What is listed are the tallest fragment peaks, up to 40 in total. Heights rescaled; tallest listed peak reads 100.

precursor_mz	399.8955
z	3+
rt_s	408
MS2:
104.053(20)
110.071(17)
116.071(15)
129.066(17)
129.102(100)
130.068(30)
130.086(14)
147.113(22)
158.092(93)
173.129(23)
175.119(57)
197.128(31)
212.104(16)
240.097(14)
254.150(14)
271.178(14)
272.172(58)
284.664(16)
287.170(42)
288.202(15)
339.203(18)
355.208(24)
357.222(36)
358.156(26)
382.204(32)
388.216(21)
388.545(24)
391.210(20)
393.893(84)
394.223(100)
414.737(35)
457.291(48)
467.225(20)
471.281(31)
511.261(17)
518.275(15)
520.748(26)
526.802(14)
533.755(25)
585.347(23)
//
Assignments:
175.119: y(1) +R
272.172: y(2) +P
457.291: y(4) +GK
585.347: y(5) +Q
357.222: y(6) 2+ +K
414.737: y(7) 2+ +D
471.281: y(8) 2+ +L
158.092: y(1)-NH3
284.664: y(5)-NH3 2+
526.802: y(9)-NH3 2+
240.097: b(2)-NH3
467.225: b(4)-H2O
393.893: p-H2O 3+
394.223: p-NH3 3+
Putative peptide: QQLDKQGKPR (confidence 0.99)
Mods: none | Molecular formula: C50H88N18O16 | Error: +1.8 ppm | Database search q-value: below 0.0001 | Source protein: Methionine synthase (Amuc_1961, B2UNQ8) | Taxon: Akkermansia muciniphila | Observed mass: 1196.665 Da | Residues the ladder does not order: G7-K8

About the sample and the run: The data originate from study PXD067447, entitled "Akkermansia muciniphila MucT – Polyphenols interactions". This sample is of Akkermansia muciniphila ATCC BAA-835 origin. Sample details: strain: MucT (ATCC BAA-835); material: cells; medium: basal medium; treatment: vehicle control; time: 21 h. The peptides result from digestion with trypsin. Instrument: Orbitrap Exploris 480; fragmentation: HCD.